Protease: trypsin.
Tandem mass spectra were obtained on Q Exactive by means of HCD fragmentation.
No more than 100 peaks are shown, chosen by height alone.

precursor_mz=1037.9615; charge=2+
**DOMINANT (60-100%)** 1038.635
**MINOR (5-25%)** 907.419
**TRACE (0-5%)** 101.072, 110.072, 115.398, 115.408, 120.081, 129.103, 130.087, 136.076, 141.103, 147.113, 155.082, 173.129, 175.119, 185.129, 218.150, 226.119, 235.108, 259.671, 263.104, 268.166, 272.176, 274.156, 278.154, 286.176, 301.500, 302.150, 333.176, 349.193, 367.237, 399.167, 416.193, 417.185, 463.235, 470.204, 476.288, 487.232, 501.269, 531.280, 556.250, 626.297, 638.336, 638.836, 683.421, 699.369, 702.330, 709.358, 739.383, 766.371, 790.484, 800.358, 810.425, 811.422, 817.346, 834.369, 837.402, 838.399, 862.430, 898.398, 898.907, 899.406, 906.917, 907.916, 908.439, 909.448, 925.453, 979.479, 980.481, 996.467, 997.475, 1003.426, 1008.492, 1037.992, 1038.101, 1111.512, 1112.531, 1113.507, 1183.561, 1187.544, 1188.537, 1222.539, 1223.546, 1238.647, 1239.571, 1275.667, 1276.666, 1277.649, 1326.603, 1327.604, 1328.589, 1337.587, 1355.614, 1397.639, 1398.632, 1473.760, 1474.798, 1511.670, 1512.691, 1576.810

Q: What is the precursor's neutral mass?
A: 2073.908 Da, calculated as (m/z − 1.00728) × 2.

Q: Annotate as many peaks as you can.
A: {"101.072": "Imm-Q", "120.081": "Imm-F", "129.103": "y1-H2O", "130.087": "y1-NH3", "136.076": "Imm-Y", "147.113": "y1", "235.108": "a2", "263.104": "b2", "278.154": "y2", "302.150": "internal FPG", "349.193": "y3", "399.167": "b4-H2O", "416.193": "internal PGFN", "463.235": "y4", "487.232": "internal PGFNA", "626.297": "y5", "739.383": "y6", "810.425": "y7", "811.422": "y7 isotope", "898.398": "y17-NH3^2+", "898.907": "y17-NH3^2+ isotope", "899.406": "y17-NH3^2+ 2nd isotope", "906.917": "y17^2+", "907.419": "y17^2+ isotope", "907.916": "y17^2+ 2nd isotope", "925.453": "y8", "1111.512": "y10", "1222.539": "y11-NH3", "1223.546": "y11-NH3 isotope", "1239.571": "y11", "1326.603": "y12", "1327.604": "y12 isotope", "1397.639": "y13", "1398.632": "y13 isotope", "1511.670": "y14"}

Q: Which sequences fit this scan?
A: DFPGFNASQDADALYNAMK 99%

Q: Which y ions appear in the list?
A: y1, y2, y3, y4, y5, y6, y7, y8, y10, y11, y12, y13, y14 and y17.